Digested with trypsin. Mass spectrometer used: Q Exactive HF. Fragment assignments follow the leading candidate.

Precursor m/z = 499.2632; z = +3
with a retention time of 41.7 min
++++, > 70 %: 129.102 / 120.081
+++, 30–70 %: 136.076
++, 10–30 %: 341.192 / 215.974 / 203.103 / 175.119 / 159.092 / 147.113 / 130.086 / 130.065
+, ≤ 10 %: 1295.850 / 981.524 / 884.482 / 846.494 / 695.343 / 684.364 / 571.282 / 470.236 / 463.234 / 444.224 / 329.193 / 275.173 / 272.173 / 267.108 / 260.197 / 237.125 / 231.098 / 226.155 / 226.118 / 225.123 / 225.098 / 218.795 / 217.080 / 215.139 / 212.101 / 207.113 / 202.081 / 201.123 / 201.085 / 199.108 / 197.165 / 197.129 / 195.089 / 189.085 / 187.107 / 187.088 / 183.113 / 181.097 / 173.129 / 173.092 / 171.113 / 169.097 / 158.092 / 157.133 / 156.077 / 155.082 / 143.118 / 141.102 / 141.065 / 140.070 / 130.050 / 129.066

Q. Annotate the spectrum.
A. 147.11 is y1 | 341.19 is y3 | 470.24 is y4 | 571.28 is y5 | 684.36 is y6 | 884.48 is y8 | 981.52 is y9 | 202.08 is b2 | 129.10 is y1-H2O | 130.09 is y1-NH3 | 187.11 is y2-NH3

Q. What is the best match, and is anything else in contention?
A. NSEIAPTVLTEHGK
Estimated confidence: confident

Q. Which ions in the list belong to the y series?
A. y1, y3, y4, y5, y6, y8 and y9.

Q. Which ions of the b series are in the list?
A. b2.